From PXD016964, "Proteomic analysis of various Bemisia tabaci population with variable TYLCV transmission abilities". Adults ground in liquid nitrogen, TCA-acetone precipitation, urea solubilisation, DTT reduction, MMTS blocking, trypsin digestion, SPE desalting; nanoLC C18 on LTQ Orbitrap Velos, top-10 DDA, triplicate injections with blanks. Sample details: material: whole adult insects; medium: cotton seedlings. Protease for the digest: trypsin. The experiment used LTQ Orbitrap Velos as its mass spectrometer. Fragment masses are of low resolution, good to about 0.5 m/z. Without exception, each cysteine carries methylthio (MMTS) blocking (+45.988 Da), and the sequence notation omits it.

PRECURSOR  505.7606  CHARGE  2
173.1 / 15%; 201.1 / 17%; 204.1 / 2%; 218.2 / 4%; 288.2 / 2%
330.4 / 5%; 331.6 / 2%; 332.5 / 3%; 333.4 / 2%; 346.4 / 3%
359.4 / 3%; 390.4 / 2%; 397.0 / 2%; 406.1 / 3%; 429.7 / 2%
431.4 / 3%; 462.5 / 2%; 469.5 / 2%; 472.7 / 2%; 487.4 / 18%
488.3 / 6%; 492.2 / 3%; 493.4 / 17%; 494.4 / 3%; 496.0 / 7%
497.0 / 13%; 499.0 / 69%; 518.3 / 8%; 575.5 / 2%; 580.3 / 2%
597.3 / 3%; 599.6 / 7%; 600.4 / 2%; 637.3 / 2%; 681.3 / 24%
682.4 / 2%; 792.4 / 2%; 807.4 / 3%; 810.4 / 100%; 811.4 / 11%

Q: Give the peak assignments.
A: 204.1 [y2], 518.3 [y5], 681.3 [y6], 810.4 [y7], 201.1 [b2], 493.4 [b4], 580.3 [b5], 807.4 [b7], 792.4 [y7-H2O], 173.1 [a2], 497.0 [precursor-H2O²⁺], 494.4 [b4 M+1], 682.4 [y6 M+1], 811.4 [y7 M+1]

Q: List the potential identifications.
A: TVEYSVQGK (99%)

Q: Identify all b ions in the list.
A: b2, b4, b5 and b7.

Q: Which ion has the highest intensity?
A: The ion y7 gives the peak at m/z 810.4; it corresponds to the last 7 residues (EYSVQGK), charge 1+.

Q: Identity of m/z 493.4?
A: For m/z 493.4, the assignment is b4: the first 4 residues (TVEY), charge 1+.

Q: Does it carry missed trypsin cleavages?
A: Zero.